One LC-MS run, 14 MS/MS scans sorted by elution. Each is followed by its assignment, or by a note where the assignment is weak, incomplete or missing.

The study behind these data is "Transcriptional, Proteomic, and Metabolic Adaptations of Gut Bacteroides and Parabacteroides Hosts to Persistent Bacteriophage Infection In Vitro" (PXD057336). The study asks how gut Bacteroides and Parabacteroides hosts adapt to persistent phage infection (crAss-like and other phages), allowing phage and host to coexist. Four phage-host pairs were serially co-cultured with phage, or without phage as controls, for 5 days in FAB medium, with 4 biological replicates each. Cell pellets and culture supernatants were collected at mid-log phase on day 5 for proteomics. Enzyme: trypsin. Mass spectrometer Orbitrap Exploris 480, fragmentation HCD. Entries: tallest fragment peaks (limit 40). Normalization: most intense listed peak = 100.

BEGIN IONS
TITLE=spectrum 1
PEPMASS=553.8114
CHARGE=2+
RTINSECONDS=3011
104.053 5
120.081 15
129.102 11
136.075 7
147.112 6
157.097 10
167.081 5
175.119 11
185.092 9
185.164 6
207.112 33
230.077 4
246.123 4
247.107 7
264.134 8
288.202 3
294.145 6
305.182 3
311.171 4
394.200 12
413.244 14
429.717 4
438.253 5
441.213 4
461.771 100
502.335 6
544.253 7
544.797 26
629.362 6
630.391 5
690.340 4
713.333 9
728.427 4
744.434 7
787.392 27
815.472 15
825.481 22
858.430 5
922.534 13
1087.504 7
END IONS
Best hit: PSPPVGPALGSK
Posterior probability: 90%
Formula: C50H83N13O15
Calculated monoisotopic mass: 1105.6132 Da
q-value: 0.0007
Cleavage: one end was not made by the enzyme
Order not fixed by the main ion series: P1-S2, G6-S11
Peak labels:
m/z 461.771: y10++
m/z 825.481: y9
m/z 413.244: y9++
m/z 922.534: y10
m/z 129.102: y1-H2O
m/z 157.097: a2
m/z 185.092: b2
m/z 264.134: b3-H2O
m/z 629.362: y7
m/z 147.112: y1
m/z 167.081: b2-H2O
m/z 728.427: y8

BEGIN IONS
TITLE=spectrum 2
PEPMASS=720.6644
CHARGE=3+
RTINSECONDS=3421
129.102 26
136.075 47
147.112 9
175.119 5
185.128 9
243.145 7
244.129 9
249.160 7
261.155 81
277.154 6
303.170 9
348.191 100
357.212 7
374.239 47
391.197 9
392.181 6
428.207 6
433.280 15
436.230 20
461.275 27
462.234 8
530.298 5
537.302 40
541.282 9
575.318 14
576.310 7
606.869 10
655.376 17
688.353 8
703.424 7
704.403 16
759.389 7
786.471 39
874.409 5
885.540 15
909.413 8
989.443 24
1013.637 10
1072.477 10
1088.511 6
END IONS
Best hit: KLASYADC[+57.0215]YVN[+0.9840]DAFGTAHR
Posterior probability: 90%
Formula: C94H138N26O31S
Calculated monoisotopic mass: 2158.9742 Da
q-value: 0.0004
Order not fixed by the main ion series: K1-C8, G15-H18
Peak labels:
m/z 136.075: immonium Y
m/z 989.443: y9
m/z 1072.477: b9
m/z 541.282: y5
m/z 909.413: b8
m/z 688.353: y6
m/z 759.389: y7
m/z 1088.511: y10
m/z 874.409: y8
m/z 175.119: y1

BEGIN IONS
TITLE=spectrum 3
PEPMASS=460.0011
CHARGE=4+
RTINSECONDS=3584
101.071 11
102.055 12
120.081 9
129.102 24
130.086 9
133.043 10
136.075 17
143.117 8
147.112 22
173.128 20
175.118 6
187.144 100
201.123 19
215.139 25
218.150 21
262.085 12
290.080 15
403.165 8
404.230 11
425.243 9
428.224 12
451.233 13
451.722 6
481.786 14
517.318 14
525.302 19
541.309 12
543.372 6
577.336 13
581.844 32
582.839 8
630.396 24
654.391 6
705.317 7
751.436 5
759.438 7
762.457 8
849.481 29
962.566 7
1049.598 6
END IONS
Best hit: VNQMRPVVEEIISHGK at M+1
Posterior probability: 90%
Formula: C79H134N24O24S
Calculated monoisotopic mass: 1834.9724 Da
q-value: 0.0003
Order not fixed by the main ion series: V1-E10, S13-G15
Peak labels:
m/z 129.102: y1-H2O
m/z 147.112: y1
m/z 428.224: y4
m/z 102.055: immonium E
m/z 541.309: y5
m/z 101.071: immonium Q
m/z 130.086: y1-NH3
m/z 654.391: y6

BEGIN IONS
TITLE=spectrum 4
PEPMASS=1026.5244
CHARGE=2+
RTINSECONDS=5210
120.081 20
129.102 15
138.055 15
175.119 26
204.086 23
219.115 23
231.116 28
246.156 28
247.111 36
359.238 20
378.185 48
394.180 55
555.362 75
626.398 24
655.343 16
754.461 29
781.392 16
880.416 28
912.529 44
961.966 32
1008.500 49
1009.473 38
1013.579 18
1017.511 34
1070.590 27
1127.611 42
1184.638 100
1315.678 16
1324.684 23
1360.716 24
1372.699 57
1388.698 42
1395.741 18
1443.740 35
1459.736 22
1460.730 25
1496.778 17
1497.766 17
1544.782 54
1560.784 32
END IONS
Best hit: M[+15.9949]VFITAGMGGGTGTGAAPVIAR at M+1
Posterior probability: 99%
Formula: C88H147N25O27S2
Calculated monoisotopic mass: 2050.0340 Da
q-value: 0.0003
Order not fixed by the main ion series: M1-V2, G13-T14, G15-A16, P18-V19
Peak labels:
m/z 1184.638: y14
m/z 555.362: y5
m/z 1372.699: y16
m/z 394.180: b3
m/z 1544.782: y18
m/z 912.529: y10
m/z 1127.611: y13
m/z 247.111: b2
m/z 1443.740: y17
m/z 1017.511: prec-NH3++
m/z 754.461: y8
m/z 246.156: y2
m/z 1070.590: y12
m/z 175.119: y1
m/z 626.398: y6
m/z 219.115: a2
m/z 120.081: immonium F
m/z 359.238: y3
m/z 1013.579: y11
m/z 1315.678: y15

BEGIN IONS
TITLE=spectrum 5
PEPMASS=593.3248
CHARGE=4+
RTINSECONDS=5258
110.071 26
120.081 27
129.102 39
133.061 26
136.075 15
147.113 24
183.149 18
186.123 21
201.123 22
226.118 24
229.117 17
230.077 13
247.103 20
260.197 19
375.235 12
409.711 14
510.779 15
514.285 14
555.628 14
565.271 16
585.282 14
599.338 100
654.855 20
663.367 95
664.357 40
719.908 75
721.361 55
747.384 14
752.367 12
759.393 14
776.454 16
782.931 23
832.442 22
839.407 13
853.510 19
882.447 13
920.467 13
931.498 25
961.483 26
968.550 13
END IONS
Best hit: LGHADAVGPILQGIARPVNDLSR at M+1
Posterior probability: 85%
Close rivals: something unlisted (prob. 15%)
Formula: C103H173N33O31
Calculated monoisotopic mass: 2368.2975 Da
Order not fixed by the main ion series: L1-A6, V7-G8, G13-I14, A15-D20, L21-R23
Peak labels:
m/z 599.338: y11++
m/z 663.367: y12++
m/z 719.908: y13++
m/z 721.361: b8
m/z 110.071: immonium H
m/z 931.498: b10
m/z 201.123: int. LS
m/z 654.855: y12-NH3++
m/z 229.117: int. DL
m/z 776.454: y14++
m/z 565.271: b6
m/z 514.285: y9++
m/z 409.711: b9++
m/z 230.077: int. ND
m/z 375.235: y3

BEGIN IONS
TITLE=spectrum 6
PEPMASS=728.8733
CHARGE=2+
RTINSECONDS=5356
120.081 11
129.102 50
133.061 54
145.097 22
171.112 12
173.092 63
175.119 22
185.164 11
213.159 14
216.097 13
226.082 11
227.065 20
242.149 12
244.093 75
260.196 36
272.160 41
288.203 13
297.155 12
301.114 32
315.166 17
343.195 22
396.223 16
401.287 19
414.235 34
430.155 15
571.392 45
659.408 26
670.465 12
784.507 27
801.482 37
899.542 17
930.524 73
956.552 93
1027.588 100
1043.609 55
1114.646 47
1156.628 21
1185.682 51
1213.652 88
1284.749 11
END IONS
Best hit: DQGEAGDNVGLLLR
Posterior probability: 99%
Formula: C60H101N19O23
Calculated monoisotopic mass: 1455.7318 Da
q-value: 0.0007
Cleavage: one end was not made by the enzyme
Order not fixed by the main ion series: D1-Q2, G6-D7, G10-L11
Peak labels:
m/z 1027.588: y10
m/z 956.552: y9
m/z 1213.652: y12
m/z 244.093: b2
m/z 571.392: y5
m/z 301.114: b3
m/z 784.507: y7
m/z 175.119: y1
m/z 1156.628: y11
m/z 227.065: b2-NH3
m/z 401.287: y3
m/z 430.155: b4
m/z 288.203: y2
m/z 216.097: a2
m/z 670.465: y6
m/z 171.112: int. GL
m/z 226.082: b2-H2O

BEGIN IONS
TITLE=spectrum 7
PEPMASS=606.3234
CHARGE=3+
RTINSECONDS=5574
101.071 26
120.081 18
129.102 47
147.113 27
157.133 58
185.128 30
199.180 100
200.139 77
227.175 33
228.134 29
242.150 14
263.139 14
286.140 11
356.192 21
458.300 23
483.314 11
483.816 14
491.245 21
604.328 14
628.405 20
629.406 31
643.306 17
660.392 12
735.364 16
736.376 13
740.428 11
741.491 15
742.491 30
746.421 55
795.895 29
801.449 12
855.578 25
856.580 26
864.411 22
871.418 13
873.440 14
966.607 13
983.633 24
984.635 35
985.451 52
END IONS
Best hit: ILDGLMTTVHSTTATQK
Posterior probability: 75%
Close rivals: something unlisted (prob. 25%)
Peak labels:
m/z 199.180: a2
m/z 129.102: y1-H2O
m/z 227.175: b2
m/z 795.895: y15++
m/z 147.113: y1
m/z 101.071: immonium Q
m/z 873.440: y8
m/z 736.376: y7
m/z 286.140: int. LDG

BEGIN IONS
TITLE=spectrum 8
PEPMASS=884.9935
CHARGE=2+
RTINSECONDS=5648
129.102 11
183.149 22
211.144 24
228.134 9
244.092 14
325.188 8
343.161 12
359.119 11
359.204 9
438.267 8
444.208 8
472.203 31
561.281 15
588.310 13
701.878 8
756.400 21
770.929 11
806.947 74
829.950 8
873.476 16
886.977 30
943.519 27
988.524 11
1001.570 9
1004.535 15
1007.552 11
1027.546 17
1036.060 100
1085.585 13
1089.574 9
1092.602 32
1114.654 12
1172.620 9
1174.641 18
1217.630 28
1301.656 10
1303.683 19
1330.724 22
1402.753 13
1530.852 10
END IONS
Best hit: GVPIVEGLSTIESKPSR
Posterior probability: 90%
Formula: C77H133N21O26
Calculated monoisotopic mass: 1767.9731 Da
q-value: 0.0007
Cleavage: one end was not made by the enzyme
Order not fixed by the main ion series: G1-V2, P3-I4, G7-L8, S9-K14, P15-R17
Peak labels:
m/z 806.947: y15++
m/z 1303.683: y12
m/z 1174.641: y11
m/z 1004.535: y9
m/z 1402.753: y13
m/z 129.102: a2
m/z 359.204: y3
m/z 701.878: y13++

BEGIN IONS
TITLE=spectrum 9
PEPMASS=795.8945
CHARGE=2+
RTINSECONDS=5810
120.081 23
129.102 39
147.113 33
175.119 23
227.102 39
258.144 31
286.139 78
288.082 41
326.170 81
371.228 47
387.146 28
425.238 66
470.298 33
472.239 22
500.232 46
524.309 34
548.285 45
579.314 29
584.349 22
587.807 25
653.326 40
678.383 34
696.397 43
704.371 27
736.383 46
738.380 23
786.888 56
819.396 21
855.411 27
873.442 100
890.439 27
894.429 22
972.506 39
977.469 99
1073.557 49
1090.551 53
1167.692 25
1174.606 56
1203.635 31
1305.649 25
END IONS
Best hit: DGLMTTVHSTTATQK
Posterior probability: 99%
Formula: C65H111N19O25S
Calculated monoisotopic mass: 1589.7719 Da
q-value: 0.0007
Cleavage: one end was not made by the enzyme
Order not fixed by the main ion series: G2-L3, S9-Q14
Peak labels:
m/z 873.442: y8
m/z 286.139: b3
m/z 1174.606: y11
m/z 786.888: prec-H2O++
m/z 1073.557: y10
m/z 736.383: y7
m/z 653.326: y12++
m/z 129.102: y1-H2O
m/z 972.506: y9
m/z 147.113: y1
m/z 258.144: a3
m/z 1305.649: y12
m/z 587.807: y11++
m/z 738.380: y14++

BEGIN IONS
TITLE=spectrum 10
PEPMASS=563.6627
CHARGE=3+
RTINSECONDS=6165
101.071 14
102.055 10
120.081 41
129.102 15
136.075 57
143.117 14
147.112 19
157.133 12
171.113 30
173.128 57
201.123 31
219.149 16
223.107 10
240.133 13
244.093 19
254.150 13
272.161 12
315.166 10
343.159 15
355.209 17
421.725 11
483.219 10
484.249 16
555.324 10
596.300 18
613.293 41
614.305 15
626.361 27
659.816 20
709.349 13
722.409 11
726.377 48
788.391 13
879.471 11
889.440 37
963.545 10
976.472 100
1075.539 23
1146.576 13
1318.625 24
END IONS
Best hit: KGAALNAVQIAEYLVK at M+1
Posterior probability: 80%
Close rivals: something unlisted (prob. 20%)
Peak labels:
m/z 136.075: immonium Y
m/z 120.081: b3-H2O++
m/z 626.361: b7
m/z 147.112: y1
m/z 129.102: y1-H2O
m/z 101.071: immonium Q
m/z 240.133: b3-NH3
m/z 722.409: y6
m/z 555.324: b6
m/z 102.055: immonium E
m/z 963.545: y8

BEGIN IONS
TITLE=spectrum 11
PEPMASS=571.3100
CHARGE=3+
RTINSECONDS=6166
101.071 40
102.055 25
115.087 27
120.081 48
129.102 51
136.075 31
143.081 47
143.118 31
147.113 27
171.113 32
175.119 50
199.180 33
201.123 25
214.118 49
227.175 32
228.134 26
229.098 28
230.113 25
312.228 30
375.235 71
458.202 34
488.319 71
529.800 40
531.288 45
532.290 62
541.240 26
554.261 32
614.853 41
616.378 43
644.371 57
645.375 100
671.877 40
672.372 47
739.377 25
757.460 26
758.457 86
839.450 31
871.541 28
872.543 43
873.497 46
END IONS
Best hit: C[+39.9949]ILNGLGKDAAQIISR
Posterior probability: 70%
Close rivals: something unlisted (prob. 30%)
Peak labels:
m/z 758.457: y7
m/z 375.235: y3
m/z 488.319: y4
m/z 175.119: y1
m/z 616.378: y5
m/z 614.853: y12++
m/z 671.877: y13++
m/z 101.071: immonium Q
m/z 529.800: y10++
m/z 839.450: b8
m/z 229.098: a2
m/z 541.240: b5
m/z 228.134: int. GLG

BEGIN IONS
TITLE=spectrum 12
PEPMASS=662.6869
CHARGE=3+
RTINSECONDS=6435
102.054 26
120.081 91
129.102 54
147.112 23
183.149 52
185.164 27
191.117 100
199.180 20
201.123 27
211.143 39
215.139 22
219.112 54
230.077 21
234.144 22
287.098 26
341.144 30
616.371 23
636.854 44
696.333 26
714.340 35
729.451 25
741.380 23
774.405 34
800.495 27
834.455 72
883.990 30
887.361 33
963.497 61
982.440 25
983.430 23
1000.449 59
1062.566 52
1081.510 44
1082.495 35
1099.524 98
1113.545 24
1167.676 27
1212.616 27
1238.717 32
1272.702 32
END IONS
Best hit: DNGASLGVPIVEGLSTIESK
Posterior probability: 90%
Formula: C85H144N22O32
Calculated monoisotopic mass: 1985.0317 Da
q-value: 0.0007
Order not fixed by the main ion series: D1-N2, A4-V8, P9-I10, G13-E18
Peak labels:
m/z 834.455: y8
m/z 963.497: y9
m/z 129.102: y1-H2O
m/z 1062.566: y10
m/z 636.854: y12++
m/z 714.340: b8
m/z 1272.702: y12
m/z 287.098: b3
m/z 102.054: immonium E
m/z 696.333: b8-H2O
m/z 147.112: y1
m/z 234.144: y2
m/z 230.077: b2

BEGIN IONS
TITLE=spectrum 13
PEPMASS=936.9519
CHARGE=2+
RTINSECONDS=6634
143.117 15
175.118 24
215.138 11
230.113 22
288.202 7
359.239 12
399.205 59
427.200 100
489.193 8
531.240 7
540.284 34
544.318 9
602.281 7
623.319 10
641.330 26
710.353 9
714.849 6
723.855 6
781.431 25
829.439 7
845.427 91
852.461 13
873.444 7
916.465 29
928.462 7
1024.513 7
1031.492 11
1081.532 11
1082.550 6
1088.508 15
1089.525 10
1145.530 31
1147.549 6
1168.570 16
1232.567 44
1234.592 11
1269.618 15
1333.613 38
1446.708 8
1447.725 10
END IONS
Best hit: C[+39.9949]IGILTSGGDAPGM[+15.9949]NAAIR
Posterior probability: 40%
Close rivals: C[+39.9949]IGILTSGGDAP[+15.9949]GMNAAIR (prob. 30%); something unlisted (prob. 30%)
Positional isomers that this scan does not fully resolve.
Peak labels (top candidate):
m/z 427.200: b4
m/z 845.427: y8
m/z 399.205: a4
m/z 1232.567: y13
m/z 1333.613: y14
m/z 540.284: b5
m/z 1145.530: y12
m/z 916.465: y9
m/z 641.330: b6
m/z 781.431: y8-CH4SO
m/z 175.118: y1
m/z 1168.570: y13-CH4SO
m/z 1088.508: y11
m/z 1269.618: y14-CH4SO
m/z 852.461: y9-CH4SO
m/z 359.239: y3
m/z 215.138: int. LT
m/z 1081.532: y12-CH4SO
m/z 1031.492: y10
m/z 623.319: b6-H2O
m/z 710.353: b7-H2O
m/z 544.318: y5
m/z 1446.708: y15
m/z 288.202: y2
m/z 1024.513: y11-CH4SO
m/z 723.855: y15++
m/z 714.849: y15-H2O++

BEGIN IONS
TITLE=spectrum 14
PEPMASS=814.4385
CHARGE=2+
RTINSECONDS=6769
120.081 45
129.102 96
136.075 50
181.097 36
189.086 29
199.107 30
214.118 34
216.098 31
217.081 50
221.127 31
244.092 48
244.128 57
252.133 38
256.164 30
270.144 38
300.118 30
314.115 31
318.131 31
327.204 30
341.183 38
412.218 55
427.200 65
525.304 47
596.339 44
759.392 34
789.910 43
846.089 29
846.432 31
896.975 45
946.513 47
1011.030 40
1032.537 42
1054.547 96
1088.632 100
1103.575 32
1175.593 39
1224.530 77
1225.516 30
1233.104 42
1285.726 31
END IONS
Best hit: unidentified